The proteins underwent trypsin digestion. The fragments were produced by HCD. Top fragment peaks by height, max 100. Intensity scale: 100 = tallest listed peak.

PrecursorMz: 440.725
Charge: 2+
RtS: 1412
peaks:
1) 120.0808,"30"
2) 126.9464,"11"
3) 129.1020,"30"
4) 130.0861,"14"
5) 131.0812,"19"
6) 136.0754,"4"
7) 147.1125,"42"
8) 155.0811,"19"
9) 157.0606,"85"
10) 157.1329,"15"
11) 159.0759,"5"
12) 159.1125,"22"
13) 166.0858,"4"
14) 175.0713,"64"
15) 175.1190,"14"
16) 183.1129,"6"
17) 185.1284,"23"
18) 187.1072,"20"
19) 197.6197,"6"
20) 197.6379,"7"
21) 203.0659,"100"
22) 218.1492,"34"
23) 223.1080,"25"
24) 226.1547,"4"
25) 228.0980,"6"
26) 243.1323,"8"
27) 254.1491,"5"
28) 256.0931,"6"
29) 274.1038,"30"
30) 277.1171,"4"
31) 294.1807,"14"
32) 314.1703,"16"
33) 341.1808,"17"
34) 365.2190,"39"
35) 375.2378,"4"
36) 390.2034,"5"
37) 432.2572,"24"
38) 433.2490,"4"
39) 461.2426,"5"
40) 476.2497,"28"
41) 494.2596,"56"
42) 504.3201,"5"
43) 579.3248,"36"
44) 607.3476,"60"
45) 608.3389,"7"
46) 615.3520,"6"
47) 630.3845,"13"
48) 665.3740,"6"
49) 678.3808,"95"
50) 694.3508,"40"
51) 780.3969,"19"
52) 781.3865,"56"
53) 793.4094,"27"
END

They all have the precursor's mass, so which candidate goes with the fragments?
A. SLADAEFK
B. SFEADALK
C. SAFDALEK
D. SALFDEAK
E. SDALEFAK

SDALEFAK, listed as E. b and y ions matched in the spectrum: 4 for A, 2 for B, 3 for C, 4 for D and 9 for E.

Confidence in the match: 99%
Fragment assignments: 203.07 b2, 678.38 y6, 175.07 a2, 607.35 y5, 494.26 y4, 147.11 y1, 365.22 y3, 218.15 y2, 129.10 y1-18, 120.08 immonium F, 274.10 b3, 476.25 y4-18, 793.41 y7, 185.13 internal-AL, 314.17 internal-ALE, 157.13 internal-AL-28, 130.09 y1-17, 243.13 internal-LE, 256.09 b3-18, 390.20 internal-LEF, 277.12 internal-EF